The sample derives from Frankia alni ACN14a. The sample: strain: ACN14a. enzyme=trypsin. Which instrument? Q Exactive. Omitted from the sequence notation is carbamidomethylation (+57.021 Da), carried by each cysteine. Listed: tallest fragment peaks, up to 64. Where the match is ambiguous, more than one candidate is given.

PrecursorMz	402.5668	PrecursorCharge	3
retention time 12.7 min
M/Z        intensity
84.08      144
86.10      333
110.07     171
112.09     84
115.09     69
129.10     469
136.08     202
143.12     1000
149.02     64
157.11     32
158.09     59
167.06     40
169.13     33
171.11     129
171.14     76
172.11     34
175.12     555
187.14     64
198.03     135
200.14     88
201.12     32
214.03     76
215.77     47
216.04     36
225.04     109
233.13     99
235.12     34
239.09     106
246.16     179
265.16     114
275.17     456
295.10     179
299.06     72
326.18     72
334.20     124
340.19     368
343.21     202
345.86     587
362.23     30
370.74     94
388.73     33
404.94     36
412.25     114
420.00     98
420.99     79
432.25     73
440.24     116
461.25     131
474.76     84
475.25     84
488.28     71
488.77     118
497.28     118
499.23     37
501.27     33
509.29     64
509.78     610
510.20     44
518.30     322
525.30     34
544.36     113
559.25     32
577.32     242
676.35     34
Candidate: GLPDRPARPAR (99%)
Modifications: none
Formula: C51H88N20O14
Bond coverage: 6 of 10
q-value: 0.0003
Source protein: non-specific serine/threonine protein kinase (FRAAL2647, Q0RMF8)
Protein positions: 188-198
Species: Frankia alni
Precursor neutral mass: 1204.679 Da
Order not shown by the fragments: G1-L2, P3-D4, P6-R8
Ion assignments:
- a2+, 143.12
- y9-NH3++, 509.78
- y9+++, 345.86
- y1+, 175.12
- immonium L/I, 86.10
- y9++, 518.30
- y3+, 343.21
- y2+, 246.16
- y8-NH3++, 461.25
- b2+, 171.11
- y6++, 334.20
- y7++, 412.25
- immonium R-NH3, 112.09
- b8++, 432.25
- y3-NH3+, 326.18
- y9-H2O++, 509.29
- y1-NH3+, 158.09
- y3++, 172.11
- y1-H2O+, 157.11